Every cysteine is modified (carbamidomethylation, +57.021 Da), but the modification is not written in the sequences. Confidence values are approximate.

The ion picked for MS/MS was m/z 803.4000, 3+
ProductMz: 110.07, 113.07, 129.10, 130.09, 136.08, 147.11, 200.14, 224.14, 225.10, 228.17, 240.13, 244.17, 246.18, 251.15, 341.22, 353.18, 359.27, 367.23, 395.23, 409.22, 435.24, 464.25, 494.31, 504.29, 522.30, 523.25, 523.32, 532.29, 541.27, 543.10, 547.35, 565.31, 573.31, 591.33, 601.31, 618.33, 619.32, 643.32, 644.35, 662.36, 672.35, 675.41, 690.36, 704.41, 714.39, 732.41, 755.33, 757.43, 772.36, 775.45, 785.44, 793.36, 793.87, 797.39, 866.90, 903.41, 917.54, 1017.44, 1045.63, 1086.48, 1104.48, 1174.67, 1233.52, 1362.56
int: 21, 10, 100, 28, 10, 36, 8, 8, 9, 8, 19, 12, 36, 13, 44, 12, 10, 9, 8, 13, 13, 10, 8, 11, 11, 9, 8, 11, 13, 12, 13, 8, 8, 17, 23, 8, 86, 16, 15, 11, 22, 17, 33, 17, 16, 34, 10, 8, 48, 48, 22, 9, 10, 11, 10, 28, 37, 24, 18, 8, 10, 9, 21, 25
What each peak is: 129.10 = y1-H2O | 130.09 = y1-NH3 | 147.11 = y1 | 224.14 = b2-H2O | 228.17 = y2-H2O | 246.18 = y2 | 353.18 = b3-H2O | 359.27 = y3 | 523.32 = y9++ | 675.41 = y6 | 755.33 = b6-H2O | 793.87 = b13-H2O++ | 797.39 = precursor-H2O+++ | 917.54 = y8 | 1045.63 = y9 | 1174.67 = y10
Ranked matches: {"(ac)-AKESWEMNSEEKLEQSTIVK": "90%"}
PTMs: acetylation on the N-terminus
Molecular formula: C103H166N26O38S
Monoisotopic mass: 2407.1577 Da
Bonds covered: 7 of 19
Protein match: Peptidyl-prolyl cis-trans isomerase FKBP4 (FKBP4, Q02790)
Protein positions: 255-274
Measured neutral mass: 2407.178 Da
Order not shown by the fragments: A1-E10, L13-E14, Q15-T17

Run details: Sampled organism(s): Homo sapiens. Proteolytic enzyme: trypsin. MS2 fragmentation method: HCD.